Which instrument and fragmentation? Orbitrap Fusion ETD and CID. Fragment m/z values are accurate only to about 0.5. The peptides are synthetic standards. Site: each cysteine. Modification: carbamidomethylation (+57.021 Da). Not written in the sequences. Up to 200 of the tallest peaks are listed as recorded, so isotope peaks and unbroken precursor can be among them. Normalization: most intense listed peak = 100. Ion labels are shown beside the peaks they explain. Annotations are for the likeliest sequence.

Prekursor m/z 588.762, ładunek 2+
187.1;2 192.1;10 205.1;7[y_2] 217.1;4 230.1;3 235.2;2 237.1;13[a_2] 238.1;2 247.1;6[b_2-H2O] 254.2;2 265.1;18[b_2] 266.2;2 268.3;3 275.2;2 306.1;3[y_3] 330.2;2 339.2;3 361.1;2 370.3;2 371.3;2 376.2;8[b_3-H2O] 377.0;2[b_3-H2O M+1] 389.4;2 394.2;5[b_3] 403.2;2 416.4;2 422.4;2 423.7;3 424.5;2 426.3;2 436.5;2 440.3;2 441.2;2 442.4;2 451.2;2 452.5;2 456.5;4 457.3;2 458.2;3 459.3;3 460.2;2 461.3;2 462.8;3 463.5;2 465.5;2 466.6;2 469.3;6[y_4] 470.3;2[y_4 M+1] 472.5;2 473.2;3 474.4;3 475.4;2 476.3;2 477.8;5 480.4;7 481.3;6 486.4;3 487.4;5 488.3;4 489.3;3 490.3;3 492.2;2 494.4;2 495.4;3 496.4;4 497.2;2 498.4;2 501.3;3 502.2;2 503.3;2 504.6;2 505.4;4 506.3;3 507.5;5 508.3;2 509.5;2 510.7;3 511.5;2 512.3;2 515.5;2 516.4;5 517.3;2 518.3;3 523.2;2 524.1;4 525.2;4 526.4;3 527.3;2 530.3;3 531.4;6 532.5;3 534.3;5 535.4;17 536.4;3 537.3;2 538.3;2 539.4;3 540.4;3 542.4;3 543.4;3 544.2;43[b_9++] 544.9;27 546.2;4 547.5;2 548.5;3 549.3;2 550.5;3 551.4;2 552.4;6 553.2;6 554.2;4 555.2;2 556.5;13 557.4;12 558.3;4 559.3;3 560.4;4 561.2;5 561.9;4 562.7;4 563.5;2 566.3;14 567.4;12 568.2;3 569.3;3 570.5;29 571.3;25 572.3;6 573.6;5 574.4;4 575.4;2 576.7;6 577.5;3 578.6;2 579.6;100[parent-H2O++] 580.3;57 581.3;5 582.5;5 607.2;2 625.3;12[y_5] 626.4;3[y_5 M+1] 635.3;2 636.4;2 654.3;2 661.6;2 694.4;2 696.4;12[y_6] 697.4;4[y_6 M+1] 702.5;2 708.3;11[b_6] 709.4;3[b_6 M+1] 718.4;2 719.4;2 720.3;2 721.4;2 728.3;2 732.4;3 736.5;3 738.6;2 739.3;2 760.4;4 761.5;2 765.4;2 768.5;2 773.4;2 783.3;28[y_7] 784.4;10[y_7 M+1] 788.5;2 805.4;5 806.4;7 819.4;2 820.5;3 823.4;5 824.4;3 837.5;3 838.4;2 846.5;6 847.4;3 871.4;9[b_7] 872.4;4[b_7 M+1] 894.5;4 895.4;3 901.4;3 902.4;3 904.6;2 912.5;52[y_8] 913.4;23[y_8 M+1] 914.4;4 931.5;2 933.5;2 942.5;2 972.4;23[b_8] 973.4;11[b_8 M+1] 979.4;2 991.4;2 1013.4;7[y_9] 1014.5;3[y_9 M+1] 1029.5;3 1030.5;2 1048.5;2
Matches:
#1 YTESARYTDA (confident)
Elemental formula: C50H73N13O20 | Explained intensity: 39% | Backbone bonds with an ion: 9 of 9 | Order not fixed by the main ion series: none